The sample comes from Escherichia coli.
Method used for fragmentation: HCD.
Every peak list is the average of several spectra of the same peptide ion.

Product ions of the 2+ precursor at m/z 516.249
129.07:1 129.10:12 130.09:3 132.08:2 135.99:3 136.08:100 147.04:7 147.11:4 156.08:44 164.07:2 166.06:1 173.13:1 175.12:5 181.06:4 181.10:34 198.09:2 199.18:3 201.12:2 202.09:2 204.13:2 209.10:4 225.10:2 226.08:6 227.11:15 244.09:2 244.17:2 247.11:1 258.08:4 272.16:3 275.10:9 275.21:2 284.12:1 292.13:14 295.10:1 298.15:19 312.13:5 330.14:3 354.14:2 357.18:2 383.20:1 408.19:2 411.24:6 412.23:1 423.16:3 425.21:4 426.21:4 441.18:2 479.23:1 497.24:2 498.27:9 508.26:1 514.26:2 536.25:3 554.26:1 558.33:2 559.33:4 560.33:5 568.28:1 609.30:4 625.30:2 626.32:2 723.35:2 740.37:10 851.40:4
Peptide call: YQNQSIAAH
Chance of being right: 0.99
Competing matches: nothing close
Formula: C44H66N14O15; Calculated mass: 1030.4832 Da; Explained intensity: 62%; Backbone bonds with an ion: 7 of 8; Organism: Escherichia coli; Stretches of unproven order: Y1-Q2
Annotation: 136.08 is immonium Y, 156.08 is y1, 173.13 is internal-SI-CO, 201.12 is internal-SI, 209.10 is y2-H2O, 227.11 is y2, 272.16 is internal-SIA, 275.10 is b2-NH3, 292.13 is b2, 298.15 is y3, 312.13 is internal-NQS-H2O, 330.14 is internal-NQS, 411.24 is y4, 412.23 is y4 iso1, 498.27 is y5, 609.30 is y6-NH3, 626.32 is y6, 740.37 is y7, 851.40 is y8-NH3